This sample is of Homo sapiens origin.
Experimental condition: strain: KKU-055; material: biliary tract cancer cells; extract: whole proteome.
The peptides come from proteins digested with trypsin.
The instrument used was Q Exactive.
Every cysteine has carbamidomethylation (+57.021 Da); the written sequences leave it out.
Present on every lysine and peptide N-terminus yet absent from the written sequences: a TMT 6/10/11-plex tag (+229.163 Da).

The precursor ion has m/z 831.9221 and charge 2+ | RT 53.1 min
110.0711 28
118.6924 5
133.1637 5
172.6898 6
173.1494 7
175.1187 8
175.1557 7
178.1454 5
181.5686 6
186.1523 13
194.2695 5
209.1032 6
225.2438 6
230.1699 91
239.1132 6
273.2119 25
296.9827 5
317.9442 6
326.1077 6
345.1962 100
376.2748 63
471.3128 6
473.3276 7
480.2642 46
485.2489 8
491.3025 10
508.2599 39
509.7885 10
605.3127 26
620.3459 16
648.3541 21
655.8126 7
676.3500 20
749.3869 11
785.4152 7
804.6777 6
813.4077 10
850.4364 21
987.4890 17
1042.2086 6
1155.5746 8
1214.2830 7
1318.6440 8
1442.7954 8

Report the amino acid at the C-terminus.
K = lysine.

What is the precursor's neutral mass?
1661.830 Da, the result of (m/z minus 1.00728) times 2.

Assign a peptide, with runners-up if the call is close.
- DYPAHTEEDK | confident, 99%

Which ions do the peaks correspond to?
- 110.0711: H immonium
- 209.1032: internal-AH
- 230.1699: cleaved tag
- 239.1132: internal-HT
- 345.1962: b1
- 376.2748: y1
- 480.2642: a2
- 485.2489: y6-H2O^2
- 491.3025: y2
- 508.2599: b2
- 605.3127: b3
- 620.3459: y3
- 648.3541: a4
- 676.3500: b4
- 749.3869: y4
- 785.4152: a5
- 813.4077: b5
- 850.4364: y5
- 987.4890: y6
- 1155.5746: y8
- 1318.6440: y9

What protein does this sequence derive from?
Regulator of microtubule dynamics protein 1 (RMDN1, Q96DB5), residues 288 to 297.